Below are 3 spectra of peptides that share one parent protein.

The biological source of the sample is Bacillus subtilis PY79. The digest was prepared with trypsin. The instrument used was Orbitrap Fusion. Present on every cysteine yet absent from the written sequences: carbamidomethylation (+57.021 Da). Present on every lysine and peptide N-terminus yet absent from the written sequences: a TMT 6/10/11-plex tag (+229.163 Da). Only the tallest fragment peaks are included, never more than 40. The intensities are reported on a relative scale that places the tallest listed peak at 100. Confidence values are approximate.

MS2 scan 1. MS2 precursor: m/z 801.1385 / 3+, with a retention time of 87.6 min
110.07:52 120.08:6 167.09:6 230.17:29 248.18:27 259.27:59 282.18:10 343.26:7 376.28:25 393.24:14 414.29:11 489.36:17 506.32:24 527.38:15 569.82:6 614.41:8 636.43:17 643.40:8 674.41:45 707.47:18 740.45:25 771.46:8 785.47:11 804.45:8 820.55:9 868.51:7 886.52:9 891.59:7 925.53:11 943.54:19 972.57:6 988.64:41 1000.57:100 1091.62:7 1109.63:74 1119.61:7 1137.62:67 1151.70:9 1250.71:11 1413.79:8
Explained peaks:
ion	m/z
y1	376.28
y2	489.36
y3	636.43
y4	707.47
y5	820.55
y6	891.59
y7	988.64
y8	1151.70
b1	343.26
b2	414.29
b3	527.38
b4	614.41
b7	785.47
b8	886.52
b9	943.54
b10	1000.57
b11	1137.62
b12	1250.71
b13	1413.79
b8-H2O	868.51
b9-H2O	925.53
b11-H2O	1119.61
a10	972.57
a11	1109.63
internal PAL	282.18
imm. H	110.07
imm. F	120.08
intact tag	230.17
Match: IAISGGGTGGHIYPALAFIK (0.99)

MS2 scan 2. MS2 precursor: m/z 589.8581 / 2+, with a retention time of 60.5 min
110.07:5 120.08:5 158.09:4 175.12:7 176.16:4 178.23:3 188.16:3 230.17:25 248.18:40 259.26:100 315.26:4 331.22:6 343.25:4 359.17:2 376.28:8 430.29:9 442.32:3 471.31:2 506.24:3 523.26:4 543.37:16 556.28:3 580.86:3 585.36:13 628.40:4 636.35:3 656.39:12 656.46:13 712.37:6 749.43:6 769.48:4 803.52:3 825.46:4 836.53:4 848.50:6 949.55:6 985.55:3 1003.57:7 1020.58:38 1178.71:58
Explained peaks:
ion	m/z
y1	175.12
y5	523.26
y6	636.35
y7	749.43
y8	848.50
b1	331.22
b2	430.29
b3	543.37
b4	656.46
b5	803.52
y1-NH3	158.09
y4-NH3	359.17
y5-NH3	506.24
precursor-H2O++	580.86
precursor	1178.71
imm. F	120.08
intact tag	230.17
Match: TVLIFGGSR (0.99)

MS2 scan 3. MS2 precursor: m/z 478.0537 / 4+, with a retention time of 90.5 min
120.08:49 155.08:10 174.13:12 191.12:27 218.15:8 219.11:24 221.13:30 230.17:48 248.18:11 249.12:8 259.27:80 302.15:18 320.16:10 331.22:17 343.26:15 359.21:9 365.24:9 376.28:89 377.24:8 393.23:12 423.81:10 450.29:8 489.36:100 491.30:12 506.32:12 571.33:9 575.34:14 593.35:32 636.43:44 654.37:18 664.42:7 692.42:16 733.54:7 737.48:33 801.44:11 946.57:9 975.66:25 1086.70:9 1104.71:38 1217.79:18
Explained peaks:
ion	m/z
y1	376.28
y2	733.54
y3++	423.81
y4	975.66
y5	1104.71
y6	1217.79
b1	343.26
b2	506.32
b3	593.35
b4	692.42
y5-H2O	1086.70
b3-H2O	575.34
a4	664.42
intact tag	230.17
Match: LYSVLEELKK (0.99)

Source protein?
UDP-N-acetylglucosamine--N-acetylmuramyl-(pentapeptide) pyrophosphoryl-undecaprenol N-acetylglucosamine transferase (murG, P37585).

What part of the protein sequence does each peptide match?
IAISGGGTGGHIYPALAFIK (3-22), TVLIFGGSR (188-196), LYSVLEELKK (354-363).

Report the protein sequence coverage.
39 out of 363 residues (11%).